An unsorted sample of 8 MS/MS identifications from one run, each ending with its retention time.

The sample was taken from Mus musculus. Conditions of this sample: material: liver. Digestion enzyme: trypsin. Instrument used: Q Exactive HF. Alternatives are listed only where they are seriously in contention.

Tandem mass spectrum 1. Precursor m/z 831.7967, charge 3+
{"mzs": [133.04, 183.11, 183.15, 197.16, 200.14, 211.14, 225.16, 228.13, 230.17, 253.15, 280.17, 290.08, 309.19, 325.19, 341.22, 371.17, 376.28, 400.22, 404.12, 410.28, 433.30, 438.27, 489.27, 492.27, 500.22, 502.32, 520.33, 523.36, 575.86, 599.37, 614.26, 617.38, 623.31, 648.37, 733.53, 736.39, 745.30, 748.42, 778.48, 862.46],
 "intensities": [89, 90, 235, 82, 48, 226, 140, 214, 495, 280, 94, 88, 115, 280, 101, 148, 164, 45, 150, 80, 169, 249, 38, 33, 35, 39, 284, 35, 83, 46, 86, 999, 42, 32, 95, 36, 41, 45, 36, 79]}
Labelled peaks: 617.38: y4 | 230.17: tag ion | 520.33: y3 | 325.19: internal NLP | 438.27: b4 | 183.15: internal LP-CO | 211.14: internal LP | 228.13: b2 | 433.30: y2 | 376.28: y1 | 404.12: internal C(+57.02)EN | 371.17: internal PLC(+57.02) | 309.19: y4^2+ | 341.22: b3 | 133.04: immonium C(cam) | 290.08: internal C(+57.02)E | 614.26: internal PLC(+57.02)EN | 410.28: a4 | 862.46: y6 | 200.14: a2 | 599.37: y4-H2O | 748.42: y5 | 745.30: internal PLC(+57.02)ENM | 502.32: y3-H2O | 778.48: b7 | 500.22: internal PLC(+57.02)E | 648.37: b6-NH3
Hits:
1) LNLPINIIGLAPLC(+57.02)ENMPSGK(+229.16) (confidence 99%)
Recorded at 109.5 min

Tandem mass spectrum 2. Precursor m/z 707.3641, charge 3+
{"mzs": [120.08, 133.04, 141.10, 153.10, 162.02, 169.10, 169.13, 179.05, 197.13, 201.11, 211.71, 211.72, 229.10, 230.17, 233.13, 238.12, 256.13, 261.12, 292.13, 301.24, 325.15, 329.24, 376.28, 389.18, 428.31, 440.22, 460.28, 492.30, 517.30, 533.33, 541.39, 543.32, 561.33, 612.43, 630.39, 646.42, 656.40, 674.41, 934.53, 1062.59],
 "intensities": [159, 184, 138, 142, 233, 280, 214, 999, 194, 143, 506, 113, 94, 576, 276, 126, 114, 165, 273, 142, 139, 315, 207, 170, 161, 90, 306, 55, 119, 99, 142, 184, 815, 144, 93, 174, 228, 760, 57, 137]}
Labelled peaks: 179.05: y1 | 561.33: b3 | 674.41: b4 | 230.17: tag ion | 329.24: b1 | 460.28: b2 | 169.10: internal PA | 233.13: internal PY-CO | 292.13: y2 | 656.40: b4-H2O | 169.13: internal PV-CO | 197.13: internal PV | 543.32: b3-H2O | 133.04: immonium C(cam) | 646.42: a4 | 389.18: internal PYQ | 261.12: internal PY | 201.11: internal PM-CO | 301.24: a1 | 141.10: internal PA-CO | 1062.59: b7 | 238.12: internal PAS-H2O | 256.13: internal PAS | 533.33: a3 | 229.10: internal PM | 440.22: internal PASSP | 934.53: b6
Hits:
1) (+229.16)-VMTIPYQPMPASSPVIC(+57.02) (confidence 99%)
Recorded at 102.6 min

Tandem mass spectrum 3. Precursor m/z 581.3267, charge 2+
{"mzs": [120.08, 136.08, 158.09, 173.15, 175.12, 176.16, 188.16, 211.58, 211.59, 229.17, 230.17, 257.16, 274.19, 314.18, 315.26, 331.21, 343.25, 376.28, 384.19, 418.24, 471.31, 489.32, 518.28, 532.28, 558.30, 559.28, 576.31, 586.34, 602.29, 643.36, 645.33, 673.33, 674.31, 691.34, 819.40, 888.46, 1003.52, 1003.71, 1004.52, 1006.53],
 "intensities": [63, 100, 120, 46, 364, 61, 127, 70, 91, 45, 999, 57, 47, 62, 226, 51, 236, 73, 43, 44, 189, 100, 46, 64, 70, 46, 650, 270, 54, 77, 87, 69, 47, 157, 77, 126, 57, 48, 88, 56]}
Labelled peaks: 230.17: tag ion | 576.31: y6 | 175.12: y1 | 586.34: b3 | 343.25: b1 | 315.26: a1 | 471.31: b2 | 691.34: y7 | 888.46: b7 | 158.09: y1-NH3 | 819.40: y8 | 643.36: b4 | 558.30: y6-H2O | 673.33: y7-H2O | 314.18: y3-NH3 | 257.16: y2-NH3 | 331.21: y3 | 674.31: y7-NH3 | 274.19: y2 | 559.28: y6-NH3 | 418.24: y4
Hits:
1) (+229.16)-IQN(+0.98)GTSGVR (confidence 99%)
Recorded at 36.5 min

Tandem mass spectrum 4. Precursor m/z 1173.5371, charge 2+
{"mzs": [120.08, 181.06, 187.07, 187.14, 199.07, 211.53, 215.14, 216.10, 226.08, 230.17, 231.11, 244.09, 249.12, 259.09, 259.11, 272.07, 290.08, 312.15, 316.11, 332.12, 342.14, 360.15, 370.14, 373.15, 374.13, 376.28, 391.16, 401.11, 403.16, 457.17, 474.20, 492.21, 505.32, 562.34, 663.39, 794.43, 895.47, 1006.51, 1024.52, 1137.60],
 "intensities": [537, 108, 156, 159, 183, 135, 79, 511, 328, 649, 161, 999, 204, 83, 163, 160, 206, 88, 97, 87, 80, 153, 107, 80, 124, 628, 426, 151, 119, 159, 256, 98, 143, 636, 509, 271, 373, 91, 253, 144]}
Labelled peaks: 244.09: b2 | 230.17: tag ion | 562.34: y3 | 376.28: y1 | 120.08: immonium F | 216.10: a2 | 663.39: y4 | 391.16: b3 | 895.47: y6 | 226.08: b2-H2O | 794.43: y5 | 474.20: b4-H2O | 1024.52: y7 | 290.08: internal EC(+57.02) | 249.12: internal FT | 231.11: internal FT-H2O | 272.07: internal EC(+57.02)-H2O | 187.14: internal TL-CO | 187.07: internal GE | 1137.60: y8 | 505.32: y2 | 374.13: b3-NH3 | 403.16: internal C(+57.02)EL | 492.21: b4 | 316.11: internal GEE | 1006.51: y7-H2O | 259.09: internal EE | 373.15: b3-H2O | 215.14: internal TL
Hits:
1) NEFTLGEEC(+57.02)ELETMTGEK(+229.16) (confidence 99%)
Recorded at 84.9 min

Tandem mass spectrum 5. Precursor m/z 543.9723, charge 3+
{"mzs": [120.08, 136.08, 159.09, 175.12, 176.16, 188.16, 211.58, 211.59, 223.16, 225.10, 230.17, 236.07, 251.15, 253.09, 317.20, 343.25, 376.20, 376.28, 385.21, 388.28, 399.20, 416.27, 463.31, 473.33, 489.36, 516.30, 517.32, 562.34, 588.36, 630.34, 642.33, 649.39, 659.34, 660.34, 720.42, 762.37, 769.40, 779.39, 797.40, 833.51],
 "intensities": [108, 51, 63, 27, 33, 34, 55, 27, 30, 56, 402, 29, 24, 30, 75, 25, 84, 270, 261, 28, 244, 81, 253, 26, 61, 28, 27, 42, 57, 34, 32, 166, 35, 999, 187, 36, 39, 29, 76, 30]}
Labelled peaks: 660.34: b4 | 230.17: tag ion | 376.28: y1 | 463.31: y2 | 399.20: b5^2+ | 720.42: y4 | 649.39: y3 | 416.27: b2 | 797.40: b5 | 317.20: b1 | 159.09: immonium W | 225.10: internal DH-CO | 769.40: a5 | 642.33: b4-H2O | 253.09: internal DH | 833.51: y5 | 223.16: y2-H2O^2+ | 779.39: b5-H2O | 388.28: a2 | 517.32: a3 | 251.15: internal HL
Hits:
1) (+229.16)-SVEDHLAWSK(+229.16) (confidence 99%)
Recorded at 59.3 min

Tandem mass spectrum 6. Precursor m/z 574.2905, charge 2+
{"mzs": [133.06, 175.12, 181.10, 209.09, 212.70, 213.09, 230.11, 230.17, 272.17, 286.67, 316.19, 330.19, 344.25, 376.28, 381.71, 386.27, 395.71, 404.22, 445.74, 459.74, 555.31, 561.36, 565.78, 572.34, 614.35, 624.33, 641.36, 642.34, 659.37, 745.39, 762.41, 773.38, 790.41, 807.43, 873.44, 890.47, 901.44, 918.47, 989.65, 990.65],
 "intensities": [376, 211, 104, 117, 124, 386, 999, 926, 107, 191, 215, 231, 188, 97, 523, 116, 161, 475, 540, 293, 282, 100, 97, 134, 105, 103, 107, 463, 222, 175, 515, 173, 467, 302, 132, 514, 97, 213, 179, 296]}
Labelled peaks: 230.11: y2 | 230.17: tag ion | 762.41: a5 | 890.47: a6 | 790.41: b5 | 642.34: b4-NH3 | 213.09: y2-NH3 | 133.06: y1 | 459.74: b6^2+ | 555.31: b3-NH3 | 330.19: b4^2+ | 659.37: b4 | 918.47: b6 | 773.38: b5-NH3 | 395.71: b5^2+ | 572.34: b3 | 386.27: b1 | 641.36: b4-H2O | 565.78: prec-NH3^2+ | 901.44: b6-NH3
Hits:
1) (+229.16)-RGESMQPN (confidence 99%)
Recorded at 22.4 min

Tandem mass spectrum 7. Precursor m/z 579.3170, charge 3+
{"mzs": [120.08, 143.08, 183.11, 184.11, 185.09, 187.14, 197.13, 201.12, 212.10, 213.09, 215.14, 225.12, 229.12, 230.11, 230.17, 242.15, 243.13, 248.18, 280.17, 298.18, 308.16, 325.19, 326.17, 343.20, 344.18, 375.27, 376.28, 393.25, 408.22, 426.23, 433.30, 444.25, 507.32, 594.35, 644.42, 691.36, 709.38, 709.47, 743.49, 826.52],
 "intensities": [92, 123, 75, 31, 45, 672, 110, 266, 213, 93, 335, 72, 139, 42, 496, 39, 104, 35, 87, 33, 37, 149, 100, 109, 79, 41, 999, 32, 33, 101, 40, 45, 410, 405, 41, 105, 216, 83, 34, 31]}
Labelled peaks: 376.28: y1 | 187.14: a2 | 230.17: tag ion | 507.32: y2 | 594.35: y3 | 215.14: b2 | 201.12: internal ID-CO | 709.38: y4 | 212.10: internal QT-H2O | 325.19: b3-H2O | 229.12: internal ID | 197.13: b2-H2O | 343.20: b3 | 691.36: y4-H2O | 243.13: internal LE | 426.23: b4-H2O | 326.17: b3-NH3 | 344.18: internal TLE | 225.12: internal LE-H2O | 444.25: b4 | 230.11: internal QT | 242.15: internal LQ
Hits:
1) TLQTLEIDLDSMK(+229.16) (confidence 99%)
Recorded at 90.9 min

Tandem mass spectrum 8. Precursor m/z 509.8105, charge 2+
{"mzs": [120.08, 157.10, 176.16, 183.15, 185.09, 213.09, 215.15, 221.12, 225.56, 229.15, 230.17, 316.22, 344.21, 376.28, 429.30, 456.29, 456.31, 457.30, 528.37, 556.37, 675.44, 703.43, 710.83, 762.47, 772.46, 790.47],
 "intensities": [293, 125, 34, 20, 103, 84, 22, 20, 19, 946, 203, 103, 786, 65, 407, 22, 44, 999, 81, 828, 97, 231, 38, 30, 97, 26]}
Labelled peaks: 457.30: b2 | 229.15: y2 | 556.37: b3 | 344.21: b1 | 429.30: a2 | 120.08: immonium F | 703.43: b4 | 230.17: tag ion | 157.10: internal SP-CO | 185.09: internal SP | 316.22: a1 | 772.46: b5-H2O | 675.44: a4 | 528.37: a3 | 762.47: a5 | 790.47: b5
Hits:
1) (+229.16)-NIVFSPL (confidence 95%)
Recorded at 96.6 min